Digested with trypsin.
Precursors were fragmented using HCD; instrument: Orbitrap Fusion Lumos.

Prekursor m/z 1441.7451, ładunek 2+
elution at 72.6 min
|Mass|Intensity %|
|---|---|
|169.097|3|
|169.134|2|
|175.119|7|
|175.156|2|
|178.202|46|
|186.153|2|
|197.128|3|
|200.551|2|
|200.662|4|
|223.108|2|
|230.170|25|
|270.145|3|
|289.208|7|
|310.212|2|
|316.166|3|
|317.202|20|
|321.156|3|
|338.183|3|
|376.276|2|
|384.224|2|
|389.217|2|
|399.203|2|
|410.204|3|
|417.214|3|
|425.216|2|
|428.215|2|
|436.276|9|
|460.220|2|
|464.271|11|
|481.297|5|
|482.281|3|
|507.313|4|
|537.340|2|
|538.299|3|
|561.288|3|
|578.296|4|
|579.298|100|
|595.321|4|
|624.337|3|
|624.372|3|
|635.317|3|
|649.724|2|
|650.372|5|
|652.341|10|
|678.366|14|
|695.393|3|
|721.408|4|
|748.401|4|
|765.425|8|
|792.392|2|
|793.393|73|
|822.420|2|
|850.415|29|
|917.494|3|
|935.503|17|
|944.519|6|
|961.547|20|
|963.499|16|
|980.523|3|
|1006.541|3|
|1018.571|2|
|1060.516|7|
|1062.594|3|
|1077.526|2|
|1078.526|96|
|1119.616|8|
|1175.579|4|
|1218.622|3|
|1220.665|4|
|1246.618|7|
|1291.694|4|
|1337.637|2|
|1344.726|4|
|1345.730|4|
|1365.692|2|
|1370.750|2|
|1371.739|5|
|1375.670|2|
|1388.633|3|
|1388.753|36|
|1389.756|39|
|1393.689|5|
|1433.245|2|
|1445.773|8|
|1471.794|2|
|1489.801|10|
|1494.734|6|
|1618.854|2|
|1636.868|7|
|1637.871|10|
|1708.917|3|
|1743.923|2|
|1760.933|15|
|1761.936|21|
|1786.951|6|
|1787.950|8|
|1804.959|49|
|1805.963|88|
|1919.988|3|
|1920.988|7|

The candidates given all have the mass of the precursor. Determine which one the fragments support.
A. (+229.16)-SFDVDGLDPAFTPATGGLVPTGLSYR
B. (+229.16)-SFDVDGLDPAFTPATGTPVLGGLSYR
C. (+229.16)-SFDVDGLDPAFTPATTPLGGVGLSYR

Candidate B.

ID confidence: 0.99
Peak identities:
* 169.097 = int(PA)
* 169.134 = int(PV-CO)
* 175.119 = y1
* 197.128 = int(PV)
* 230.170 = whole tag
* 270.145 = int(TPA)
* 289.208 = a1
* 310.212 = int(PVL)
* 316.166 = int(PAF)
* 317.202 = b1
* 321.156 = y2-NH3
* 338.183 = y2
* 417.214 = int(PAFT)
* 425.216 = y3
* 428.215 = int(PATGT)
* 436.276 = a2
* 464.271 = b2
* 537.340 = int(PVLGGL)
* 538.299 = y4
* 561.288 = b3-H2O
* 578.296 = y5-NH3
* 579.298 = b3
* 595.321 = y5
* 635.317 = y6-NH3
* 650.372 = a4
* 652.341 = y6
* 678.366 = b4
* 748.401 = y7-NH3
* 765.425 = y7
* 793.393 = b5
* 822.420 = a6
* 850.415 = b6
* 935.503 = a7
* 944.519 = y9-NH3
* 961.547 = y9
* 963.499 = b7
* 1060.516 = b8-H2O
* 1062.594 = y10
* 1078.526 = b8
* 1119.616 = y11
* 1175.579 = b9
* 1218.622 = a10
* 1220.665 = y12
* 1246.618 = b10
* 1291.694 = y13
* 1365.692 = a11
* 1370.750 = y14-H2O
* 1371.739 = y14-NH3
* 1375.670 = b11-H2O
* 1388.753 = y14
* 1389.756 = y14 M+1
* 1393.689 = b11
* 1471.794 = y15-H2O
* 1489.801 = y15
* 1494.734 = b12
* 1618.854 = y16-H2O
* 1636.868 = y16
* 1637.871 = y16 M+1
* 1786.951 = y18-H2O
* 1787.950 = y18-H2O M+1
* 1804.959 = y18
* 1805.963 = y18 M+1
* 1919.988 = y19